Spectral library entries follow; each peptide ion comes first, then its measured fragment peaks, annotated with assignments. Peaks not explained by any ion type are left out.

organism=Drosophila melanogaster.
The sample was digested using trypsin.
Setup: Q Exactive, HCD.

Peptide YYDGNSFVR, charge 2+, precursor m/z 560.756
87.0556 : 3% <imm(N)>
120.0808 : 3% <imm(F)>
136.0756 : 100% <imm(Y)>
158.0925 : 2% <y(1)-NH3+>
175.1186 : 15% <y(1)+>
279.0975 : 2% <internal YD>
299.1382 : 26% <a(2)+>
327.1312 : 3% <b(2)+>
421.2545 : 2% <y(3)+>
508.2856 : 2% <y(4)+>
679.3496 : 15% <y(6)+>
794.3770 : 27% <y(7)+>
957.4368 : 6% <y(8)+>
Chance of being right: 0.99